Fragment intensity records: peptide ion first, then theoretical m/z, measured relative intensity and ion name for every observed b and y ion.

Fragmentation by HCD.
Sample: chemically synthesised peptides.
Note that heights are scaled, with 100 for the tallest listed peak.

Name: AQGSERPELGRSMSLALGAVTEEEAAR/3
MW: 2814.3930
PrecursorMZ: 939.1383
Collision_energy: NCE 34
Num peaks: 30
175.1190 85 y1
200.1030 28 b2
317.1932 49 y3
446.2358 41 y4
575.2784 29 y5
591.3047 19 b11^2
629.3002 34 b6
704.3210 19 y6
805.3687 41 y7
835.9176 22 b16^2
855.3955 35 b8
892.4596 17 b17^2
904.4371 37 y8
920.9703 20 b18^2
924.4677 30 y18^2
956.4889 30 b19^2
981.0096 34 y19^2
1006.0231 17 b20^2
1032.4956 100 y10
1056.5470 21 b21^2
1094.0574 65 y21^2
1121.0682 24 b22^2
1145.5797 41 y11
1172.1079 18 y22^2
1185.5895 28 b23^2
1216.6168 34 y12
1250.1108 27 b24^2
1321.1479 23 b26^2
1329.7009 20 y13
1416.7329 17 y14

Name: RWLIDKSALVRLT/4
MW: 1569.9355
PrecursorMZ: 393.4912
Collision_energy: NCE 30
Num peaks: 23
120.0655 8 y1
172.0975 1 b2^2
233.1496 3 y2
244.6632 2 y4^2
343.1877 27 b2
389.2507 63 y3
406.7425 2 b6^2
444.2873 11 y8^2
446.9384 7 b11^3
450.2585 9 b7^2
456.2718 71 b3
485.7771 26 b8^2
488.3191 100 y4
501.8008 22 y9^2
558.3428 13 y10^2
569.3558 19 b4
601.4032 21 y5
672.4403 25 y6
684.3828 28 b5
759.4723 63 y7
812.4777 8 b6
887.5673 5 y8
1002.5942 5 y9

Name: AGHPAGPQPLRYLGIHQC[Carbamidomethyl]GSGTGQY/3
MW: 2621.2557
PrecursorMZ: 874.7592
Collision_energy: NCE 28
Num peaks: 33
129.0659 1 b2
182.0812 8 y1
266.1248 100 b3
310.1397 5 y2
363.1775 5 b4
367.1612 2 y3
434.2146 8 b5
468.2089 1 y4
491.2361 5 b6
541.7963 1 b11^2
612.2624 2 y6
623.3280 3 b12^2
669.2839 3 y7
679.8701 1 b13^2
708.3807 7 b14^2
716.3475 4 b8
764.9228 10 b15^2
829.3145 5 y8
833.4523 9 b16^2
897.4815 7 b17^2
953.9651 3 y17^2
957.3730 5 y9
977.4969 4 b18^2
1006.0076 2 b19^2
1066.5208 6 y19^2
1078.0343 2 b21^2
1095.0315 5 y20^2
1128.5582 3 b22^2
1130.5500 5 y21^2
1157.0690 6 b23^2
1179.0764 46 y22^2
1221.0981 2 b24^2
1528.8383 6 b15